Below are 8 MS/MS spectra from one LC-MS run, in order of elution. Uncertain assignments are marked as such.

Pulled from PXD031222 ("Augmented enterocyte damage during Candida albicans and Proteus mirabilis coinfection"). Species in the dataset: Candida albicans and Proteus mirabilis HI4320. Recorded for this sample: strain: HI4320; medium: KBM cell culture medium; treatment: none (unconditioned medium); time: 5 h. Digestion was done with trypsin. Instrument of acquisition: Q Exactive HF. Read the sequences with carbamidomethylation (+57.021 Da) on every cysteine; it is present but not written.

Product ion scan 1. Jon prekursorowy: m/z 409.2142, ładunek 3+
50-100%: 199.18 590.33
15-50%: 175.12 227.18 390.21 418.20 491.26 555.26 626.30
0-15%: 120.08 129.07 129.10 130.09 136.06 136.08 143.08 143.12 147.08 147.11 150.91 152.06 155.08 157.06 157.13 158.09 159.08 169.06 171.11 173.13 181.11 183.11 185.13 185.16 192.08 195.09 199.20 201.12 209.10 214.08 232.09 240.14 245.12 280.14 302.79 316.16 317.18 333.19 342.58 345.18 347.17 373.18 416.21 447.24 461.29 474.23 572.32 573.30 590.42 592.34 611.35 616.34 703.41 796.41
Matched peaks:
* 143.08 = b2
* 158.09 = y1-NH3
* 175.12 = y1
* 214.08 = int(SSG-H2O)
* 232.09 = int(SSG)
* 345.18 = int(LSSG)
* 347.17 = y3
* 418.20 = y4
* 555.26 = y5
* 626.30 = y6
* 796.41 = y8
Sequence: AALSSGLAHAGDR, probability 0.99
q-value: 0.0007

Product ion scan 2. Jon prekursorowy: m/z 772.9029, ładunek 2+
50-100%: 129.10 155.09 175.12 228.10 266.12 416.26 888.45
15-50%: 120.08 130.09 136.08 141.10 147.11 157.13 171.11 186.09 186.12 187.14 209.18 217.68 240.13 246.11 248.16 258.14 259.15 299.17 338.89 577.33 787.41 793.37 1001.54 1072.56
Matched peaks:
* 175.12 = y1
* 228.10 = b3-H2O
* 246.11 = b3
* 299.17 = int(ALN)
* 416.26 = y4
* 787.41 = y7
* 888.45 = y8
* 1001.54 = y9
Sequence: SSALNALTQQN(+0.98)GLAR, probability 0.99

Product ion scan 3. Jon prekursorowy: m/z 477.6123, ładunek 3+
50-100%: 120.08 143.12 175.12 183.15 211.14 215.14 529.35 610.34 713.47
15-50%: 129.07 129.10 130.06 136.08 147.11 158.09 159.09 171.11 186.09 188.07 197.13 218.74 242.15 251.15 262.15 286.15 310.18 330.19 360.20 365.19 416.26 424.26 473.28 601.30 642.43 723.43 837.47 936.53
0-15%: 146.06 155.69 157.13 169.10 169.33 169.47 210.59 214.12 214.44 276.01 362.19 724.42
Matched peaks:
* 143.12 = a2
* 158.09 = y1-NH3
* 171.11 = b2
* 175.12 = y1
* 360.20 = y3
* 365.19 = b4-NH3
* 424.26 = int(NPLV)
* 473.28 = y4
* 610.34 = y5
* 723.43 = y6
* 837.47 = y7
* 936.53 = y8
Sequence: VANPLVNIHLQGR, probability 0.99
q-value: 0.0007

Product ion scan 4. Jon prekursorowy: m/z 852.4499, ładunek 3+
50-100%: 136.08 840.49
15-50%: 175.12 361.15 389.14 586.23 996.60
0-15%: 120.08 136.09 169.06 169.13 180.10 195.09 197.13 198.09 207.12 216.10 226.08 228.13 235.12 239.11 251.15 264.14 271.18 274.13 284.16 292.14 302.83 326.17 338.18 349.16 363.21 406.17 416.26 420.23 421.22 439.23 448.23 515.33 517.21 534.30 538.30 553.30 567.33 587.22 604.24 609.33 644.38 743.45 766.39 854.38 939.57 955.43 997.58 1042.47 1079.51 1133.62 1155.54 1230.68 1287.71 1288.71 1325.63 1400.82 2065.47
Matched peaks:
* 136.08 = immonium Y
* 169.06 = b2
* 169.13 = int(VP-CO)
* 175.12 = y1
* 195.09 = int(HG)
* 197.13 = int(VP)
* 198.09 = a3
* 207.12 = int(PH-CO)
* 216.10 = int(QS)
* 226.08 = b3
* 228.13 = int(VQ)
* 235.12 = int(PH)
* 239.11 = int(HT)
* 251.15 = int(LH)
* 271.18 = y2-NH3
* 326.17 = int(PVE)
* 338.18 = int(SLH)
* 349.16 = int(GPHG)
* 361.15 = a4
* 389.14 = b4
* 416.26 = y3
* 439.23 = int(SLHT)
* 515.33 = y4
* 517.21 = b5
* 553.30 = int(PVEVQ)
* 567.33 = y10^2+
* 586.23 = b6-H2O
* 604.24 = b6
* 644.38 = y5
* 743.45 = y6
* 840.49 = y7
* 854.38 = b8
* 939.57 = y8
* 955.43 = b9
* 996.60 = y9
* 1042.47 = b10
* 1133.62 = y10
* 1155.54 = b11
* 1230.68 = y11
* 1287.71 = y12
* 1288.71 = y12 M+1
* 1325.63 = b13
* 1400.82 = y13
Sequence: AN(-17.03)GYQSLHTSLIGPHGVPVEVQIR, probability 0.70

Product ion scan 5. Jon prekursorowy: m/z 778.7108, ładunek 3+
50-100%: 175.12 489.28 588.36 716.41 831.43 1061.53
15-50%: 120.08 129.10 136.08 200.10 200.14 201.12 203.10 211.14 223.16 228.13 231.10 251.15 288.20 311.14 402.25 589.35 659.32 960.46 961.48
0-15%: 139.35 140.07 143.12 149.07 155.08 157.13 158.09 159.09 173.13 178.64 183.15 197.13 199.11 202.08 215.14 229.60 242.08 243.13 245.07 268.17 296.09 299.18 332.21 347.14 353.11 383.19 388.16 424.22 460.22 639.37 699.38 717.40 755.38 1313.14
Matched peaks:
* 158.09 = y1-NH3
* 173.13 = a2
* 175.12 = y1
* 197.13 = int(LT-H2O)
* 200.10 = int(QA)
* 200.14 = int(QV-CO)
* 201.12 = b2
* 202.08 = int(SN)
* 203.10 = int(TE-CO)
* 215.14 = int(LT)
* 228.13 = int(QV)
* 231.10 = int(TE)
* 243.13 = int(IE)
* 288.20 = y2
* 347.14 = int(SMQ)
* 402.25 = y3
* 460.22 = b4
* 489.28 = y4
* 588.36 = y5
* 659.32 = b6
* 699.38 = y6-NH3
* 716.41 = y6
* 755.38 = b7-NH3
* 831.43 = y7
* 960.46 = y8
* 1061.53 = y9
Sequence: LSMQQAIEDSGLTEDQVSNIR, probability 0.99
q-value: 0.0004

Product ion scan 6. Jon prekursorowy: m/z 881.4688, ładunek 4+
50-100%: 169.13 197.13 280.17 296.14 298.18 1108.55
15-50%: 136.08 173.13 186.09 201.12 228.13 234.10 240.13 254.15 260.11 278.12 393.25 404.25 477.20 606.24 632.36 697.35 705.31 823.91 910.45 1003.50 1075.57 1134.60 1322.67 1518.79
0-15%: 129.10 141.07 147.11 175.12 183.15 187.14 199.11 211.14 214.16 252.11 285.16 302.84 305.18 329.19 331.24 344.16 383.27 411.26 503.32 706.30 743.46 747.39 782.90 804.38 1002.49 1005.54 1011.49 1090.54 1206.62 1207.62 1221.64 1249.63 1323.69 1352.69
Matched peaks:
* 129.10 = y1-H2O
* 136.08 = immonium Y
* 141.07 = b2-H2O
* 147.11 = y1
* 278.12 = b3-H2O
* 280.17 = int(PVT-H2O)
* 296.14 = b3
* 298.18 = int(PVT)
* 305.18 = y3
* 404.25 = y4
* 411.26 = int(IPVT)
* 477.20 = int(PTYD)
* 503.32 = y5
* 606.24 = int(PTYDE)
* 632.36 = y6
* 697.35 = b13^2+
* 705.31 = int(PTYDEV)
* 747.39 = y7
* 823.91 = b16-H2O^2+
* 910.45 = y8
* 1011.49 = y9
* 1090.54 = y10-H2O
* 1108.55 = y10
* 1134.60 = b10
* 1221.64 = y11
* 1249.63 = b11
* 1322.67 = y12
* 1518.79 = y14
Sequence: GTHPFRPVLEN(+0.98)GSIGTVQIPVTLPTYDEVVGTK, probability 0.95
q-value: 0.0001

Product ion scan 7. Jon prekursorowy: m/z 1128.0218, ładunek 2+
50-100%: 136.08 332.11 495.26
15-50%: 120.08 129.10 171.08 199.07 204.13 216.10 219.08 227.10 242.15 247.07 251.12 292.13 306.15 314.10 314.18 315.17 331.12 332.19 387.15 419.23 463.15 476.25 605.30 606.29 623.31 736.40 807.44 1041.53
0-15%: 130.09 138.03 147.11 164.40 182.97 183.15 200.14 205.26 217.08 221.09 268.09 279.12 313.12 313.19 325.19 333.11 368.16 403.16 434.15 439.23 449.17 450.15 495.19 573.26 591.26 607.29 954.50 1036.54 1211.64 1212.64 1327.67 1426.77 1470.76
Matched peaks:
* 120.08 = immonium F
* 129.10 = y1-H2O
* 130.09 = y1-NH3
* 136.08 = immonium Y
* 147.11 = y1
* 199.07 = b2-H2O
* 204.13 = y2
* 217.08 = b2
* 219.08 = int(DM-CO)
* 221.09 = int(GY)
* 242.15 = int(LQ)
* 247.07 = int(DM)
* 251.12 = int(MF-CO)
* 279.12 = int(MF)
* 292.13 = int(QY)
* 306.15 = int(SFA)
* 313.19 = int(ALQ)
* 314.10 = b3-H2O
* 314.18 = y3-H2O
* 315.17 = y3-NH3
* 332.11 = b3
* 332.19 = y3
* 368.16 = int(FGY)
* 419.23 = int(LSFA)
* 463.15 = b4
* 476.25 = int(ALQY)
* 495.19 = int(TDMF)
* 495.26 = y4
* 606.29 = y5-NH3
* 623.31 = y5
* 736.40 = y6
* 807.44 = y7
* 954.50 = y8
* 1041.53 = y9
* 1211.64 = y11
* 1212.64 = y11 M+1
Sequence: N(+0.98)TDMFGYVDGLSFALQYQGK, probability 0.98
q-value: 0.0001

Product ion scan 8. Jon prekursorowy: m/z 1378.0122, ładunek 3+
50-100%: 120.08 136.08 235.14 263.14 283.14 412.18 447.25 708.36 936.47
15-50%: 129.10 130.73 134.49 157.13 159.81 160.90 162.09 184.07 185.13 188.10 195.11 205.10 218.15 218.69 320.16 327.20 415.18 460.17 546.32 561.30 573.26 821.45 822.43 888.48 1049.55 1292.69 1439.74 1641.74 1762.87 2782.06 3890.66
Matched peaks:
* 120.08 = immonium F
* 129.10 = y1-H2O
* 136.08 = immonium Y
* 218.15 = y2
* 235.14 = a2
* 263.14 = b2
* 283.14 = int(PAN)
* 320.16 = b3
* 412.18 = int(PANE)
* 447.25 = y4
* 546.32 = y5
* 888.48 = y8
* 1292.69 = y12
* 1439.74 = y13
Sequence: YVGLDGVIVGMHSFGESAPANELFAEFGFTVENVVTQAK as its M+2 isotope, probability 0.55